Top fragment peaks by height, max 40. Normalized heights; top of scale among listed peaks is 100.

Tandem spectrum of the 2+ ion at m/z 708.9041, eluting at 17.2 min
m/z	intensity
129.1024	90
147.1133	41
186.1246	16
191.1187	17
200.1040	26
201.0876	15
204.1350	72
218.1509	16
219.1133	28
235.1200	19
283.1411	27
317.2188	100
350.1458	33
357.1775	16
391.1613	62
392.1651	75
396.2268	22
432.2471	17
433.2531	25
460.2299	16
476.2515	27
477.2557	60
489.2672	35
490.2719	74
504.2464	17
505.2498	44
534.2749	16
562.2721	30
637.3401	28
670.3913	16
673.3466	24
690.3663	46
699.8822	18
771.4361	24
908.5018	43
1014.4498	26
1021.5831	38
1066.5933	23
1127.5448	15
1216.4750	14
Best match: GGPAIIHTGGGPALAK
Reliability: 90%
Lower-ranked matches: none
PTMs: none | Formula: C63H105N19O18 | Calculated monoisotopic mass: 1415.7885 Da | Matched intensity: 23% | Bonds covered: 7 of 15 | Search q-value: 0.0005 | From protein: Ornithine cyclodeaminase (MMP1218, Q6LXX7) | Position in protein: 212-227 | Neutral mass: 1415.794 Da
Fragment annotation: 129.1024 -> y1-H2O+, 908.5018 -> y10+, 147.1133 -> y1+, 1021.5831 -> y11+, 283.1411 -> b4+, 771.4361 -> y9+, 396.2268 -> b5+, 218.1509 -> y2+, 670.3913 -> y8+

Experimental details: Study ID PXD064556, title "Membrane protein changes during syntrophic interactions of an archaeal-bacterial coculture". The study's record names Nitratidesulfovibrio vulgaris str. Hildenborough and Methanococcus maripaludis S2. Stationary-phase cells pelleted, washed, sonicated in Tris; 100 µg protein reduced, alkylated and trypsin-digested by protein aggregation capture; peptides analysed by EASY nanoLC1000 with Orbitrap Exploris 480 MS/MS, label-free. Sample details: treatment: monoculture; material: whole cells; medium: CCMA medium, anaerobic, 37 °C; time: stationary phase. Cleaved with trypsin. Fragmentation by HCD; spectra measured on Orbitrap Exploris 480.